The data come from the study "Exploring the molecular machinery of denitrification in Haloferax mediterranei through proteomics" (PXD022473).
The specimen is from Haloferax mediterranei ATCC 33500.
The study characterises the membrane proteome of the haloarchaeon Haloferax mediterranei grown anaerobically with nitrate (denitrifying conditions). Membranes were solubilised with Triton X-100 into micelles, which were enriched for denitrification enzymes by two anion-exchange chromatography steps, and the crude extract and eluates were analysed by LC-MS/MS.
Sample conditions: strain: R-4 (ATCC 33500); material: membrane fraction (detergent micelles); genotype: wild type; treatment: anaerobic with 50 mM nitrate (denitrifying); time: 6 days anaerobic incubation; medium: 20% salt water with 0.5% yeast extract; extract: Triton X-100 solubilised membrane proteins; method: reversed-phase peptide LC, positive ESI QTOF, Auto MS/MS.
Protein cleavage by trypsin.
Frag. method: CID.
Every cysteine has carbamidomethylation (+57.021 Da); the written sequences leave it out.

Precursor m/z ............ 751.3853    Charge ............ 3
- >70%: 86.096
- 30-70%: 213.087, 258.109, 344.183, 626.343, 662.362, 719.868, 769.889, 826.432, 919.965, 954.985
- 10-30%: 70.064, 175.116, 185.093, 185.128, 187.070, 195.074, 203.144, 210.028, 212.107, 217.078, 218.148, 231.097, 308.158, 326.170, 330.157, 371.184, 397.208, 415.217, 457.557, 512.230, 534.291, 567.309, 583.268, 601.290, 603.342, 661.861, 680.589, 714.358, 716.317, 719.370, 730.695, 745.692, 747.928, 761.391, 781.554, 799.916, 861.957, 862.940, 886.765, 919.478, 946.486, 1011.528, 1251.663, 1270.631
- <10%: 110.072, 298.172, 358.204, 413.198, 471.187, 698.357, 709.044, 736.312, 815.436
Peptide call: ETIADALTDAPSVEHVITVDR (99%)
PTMs: none | Calculated monoisotopic mass: 2251.1332 Da | Bond coverage: 12 of 20 | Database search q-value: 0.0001 | Neutral mass: 2251.134 Da | Residues whose order the peaks leave open: E1-T2, P11-S12, V13-V16, I17-D20
Fragment ions: 175.116 [y1], 603.342 [y5], 534.291 [y9²⁺], 1251.663 [y11], 626.343 [y11²⁺], 661.861 [y12²⁺], 719.370 [y13²⁺], 769.889 [y14²⁺], 826.432 [y15²⁺], 861.957 [y16²⁺], 919.478 [y17²⁺], 954.985 [y18²⁺], 1011.528 [y19²⁺], 231.097 [b2], 344.183 [b3], 415.217 [b4], 601.290 [b6], 714.358 [b7], 761.391 [y14-NH3²⁺], 946.486 [y18-NH3²⁺], 213.087 [b2-H2O], 326.170 [b3-H2O], 397.208 [b4-H2O], 512.230 [b5-H2O], 583.268 [b6-H2O], 185.093 [internal PS], 185.128 [internal IA], 187.070 [internal AD], 258.109 [internal ADA], 70.064 [Imm-P], 86.096 [Imm-L/I], 110.072 [Imm-H], 662.362 [y12²⁺ iso1], 719.868 [y13²⁺ iso1]